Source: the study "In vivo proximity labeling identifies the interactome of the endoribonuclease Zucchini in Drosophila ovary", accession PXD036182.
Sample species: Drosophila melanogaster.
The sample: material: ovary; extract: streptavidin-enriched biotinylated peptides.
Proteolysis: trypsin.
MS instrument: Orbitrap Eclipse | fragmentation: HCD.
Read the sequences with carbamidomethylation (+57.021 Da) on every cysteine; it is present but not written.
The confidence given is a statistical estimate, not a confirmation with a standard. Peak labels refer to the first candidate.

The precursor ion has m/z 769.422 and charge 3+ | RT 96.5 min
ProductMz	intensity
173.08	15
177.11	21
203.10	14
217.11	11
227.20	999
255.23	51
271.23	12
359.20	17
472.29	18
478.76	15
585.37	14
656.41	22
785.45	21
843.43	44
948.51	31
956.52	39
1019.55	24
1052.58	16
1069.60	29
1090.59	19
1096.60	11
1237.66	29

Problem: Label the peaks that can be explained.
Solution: 203.10 is y2, 359.20 is y3, 472.29 is y4, 585.37 is y5, 656.41 is y6, 785.45 is y7, 948.51 is y8, 1019.55 is y9, 1090.59 is y10, 1237.66 is y11, 843.43 is b8, 956.52 is b9, 478.76 is b9++, 1069.60 is b10, 1052.58 is b19++

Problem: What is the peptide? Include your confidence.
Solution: SRSVEVANIIFAAYEAIIRSP
Match probability: 99%

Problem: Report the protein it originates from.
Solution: AP complex subunit beta (AP-1-2beta, Q24253), residues 901 to 921.